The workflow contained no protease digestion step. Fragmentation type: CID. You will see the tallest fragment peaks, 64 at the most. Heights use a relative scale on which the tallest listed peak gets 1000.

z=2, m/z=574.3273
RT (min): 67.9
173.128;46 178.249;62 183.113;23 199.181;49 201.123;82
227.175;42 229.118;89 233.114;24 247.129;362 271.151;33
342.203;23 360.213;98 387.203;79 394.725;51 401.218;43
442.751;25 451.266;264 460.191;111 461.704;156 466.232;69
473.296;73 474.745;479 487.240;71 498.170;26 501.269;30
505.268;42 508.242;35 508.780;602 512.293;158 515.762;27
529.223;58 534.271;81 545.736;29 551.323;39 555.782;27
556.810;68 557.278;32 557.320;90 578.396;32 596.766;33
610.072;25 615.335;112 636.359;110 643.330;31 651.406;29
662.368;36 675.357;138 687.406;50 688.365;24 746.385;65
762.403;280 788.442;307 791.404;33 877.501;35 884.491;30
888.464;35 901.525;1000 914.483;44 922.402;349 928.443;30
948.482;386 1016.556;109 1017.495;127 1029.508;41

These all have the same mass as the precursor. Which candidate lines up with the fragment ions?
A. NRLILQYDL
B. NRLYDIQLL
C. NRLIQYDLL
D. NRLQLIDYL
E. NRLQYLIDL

Chosen: E (NRLQYLIDL). Match counts for b and y ions: 7 for A, 4 for B, 7 for C, 6 for D and 14 for E.

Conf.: very high, 99%
Peaks accounted for:
901.525	b7
508.780	b8++
247.129	y2
788.442	b6
451.266	b7++
512.293	b4
675.357	b5
636.359	y5
1016.556	b8
360.213	y3
229.118	y2-H2O
473.296	y4
394.725	b6++
199.181	int. LI-CO
227.175	int. LI
505.268	int. YLID
877.501	y7
271.151	b2
884.491	b7-NH3
442.751	b7-NH3++
342.203	y3-H2O
Probable second peptide in the scan: SLWFKPEEL, 2+, precursor 574.80. Ions: b2 201.123, b3 387.203, y4 487.240, b4 534.271, y5 615.335, b5 662.368, y6 762.403, b7 888.464, y7 948.482